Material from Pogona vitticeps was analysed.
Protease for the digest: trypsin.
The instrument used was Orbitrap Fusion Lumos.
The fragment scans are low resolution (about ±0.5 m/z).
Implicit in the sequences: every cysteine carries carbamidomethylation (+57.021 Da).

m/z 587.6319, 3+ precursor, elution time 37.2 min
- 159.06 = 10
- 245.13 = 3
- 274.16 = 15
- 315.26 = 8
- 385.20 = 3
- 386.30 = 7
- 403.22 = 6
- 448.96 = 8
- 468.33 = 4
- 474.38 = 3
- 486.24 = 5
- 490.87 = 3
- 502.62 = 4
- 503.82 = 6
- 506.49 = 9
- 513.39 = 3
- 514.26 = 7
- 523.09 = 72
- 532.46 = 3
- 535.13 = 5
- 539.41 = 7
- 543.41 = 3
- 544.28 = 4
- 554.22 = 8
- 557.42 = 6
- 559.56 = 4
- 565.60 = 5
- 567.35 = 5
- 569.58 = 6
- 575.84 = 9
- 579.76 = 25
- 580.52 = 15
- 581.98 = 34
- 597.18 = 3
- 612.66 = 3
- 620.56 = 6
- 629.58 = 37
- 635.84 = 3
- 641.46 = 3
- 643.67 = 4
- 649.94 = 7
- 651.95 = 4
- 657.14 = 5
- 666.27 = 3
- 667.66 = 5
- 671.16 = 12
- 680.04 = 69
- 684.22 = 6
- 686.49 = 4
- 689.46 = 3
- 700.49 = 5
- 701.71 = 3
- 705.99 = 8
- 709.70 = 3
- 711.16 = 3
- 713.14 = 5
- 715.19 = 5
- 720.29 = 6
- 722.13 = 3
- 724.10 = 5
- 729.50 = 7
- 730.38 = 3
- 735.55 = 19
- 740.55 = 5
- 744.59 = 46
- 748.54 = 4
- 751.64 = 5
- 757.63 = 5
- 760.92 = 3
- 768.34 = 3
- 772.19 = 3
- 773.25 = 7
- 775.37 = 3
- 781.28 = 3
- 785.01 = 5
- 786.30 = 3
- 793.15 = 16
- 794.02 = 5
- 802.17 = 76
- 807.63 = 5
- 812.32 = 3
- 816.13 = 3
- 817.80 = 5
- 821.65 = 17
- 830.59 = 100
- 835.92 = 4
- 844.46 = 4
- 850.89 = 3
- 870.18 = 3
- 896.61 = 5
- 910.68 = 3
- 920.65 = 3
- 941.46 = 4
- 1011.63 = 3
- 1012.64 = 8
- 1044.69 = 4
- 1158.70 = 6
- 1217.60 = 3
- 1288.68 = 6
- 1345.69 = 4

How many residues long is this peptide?
Peptide length = 16 residues.

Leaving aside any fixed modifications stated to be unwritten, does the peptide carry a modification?
Nope.

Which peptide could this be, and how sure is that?
TGDETVFDRPKEAPAK
Reliability: confident, 99%
Next best: none

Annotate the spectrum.
159.06 b2 | 274.16 b3 | 315.26 y3 | 385.20 b4-H2O | 386.30 y4 | 403.22 b4 | 448.96 y8^2+ | 486.24 b5-H2O | 506.49 y9^2+ | 554.22 y15^3+ | 579.76 y10^2+ | 581.98 p-H2O^3+ | 629.58 y11^2+ | 671.16 y12-H2O^2+ | 680.04 y12^2+ | 735.55 y13-H2O^2+ | 740.55 y7 | 744.59 y13^2+ | 793.15 y14-H2O^2+ | 802.17 y14^2+ | 821.65 y15-H2O^2+ | 830.59 y15^2+ | 896.61 y8 | 1011.63 y9 | 1158.70 y10

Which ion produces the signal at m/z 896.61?
The ion observed at m/z 896.61 is y8. It represents the last 8 residues (RPKEAPAK), charge 1+.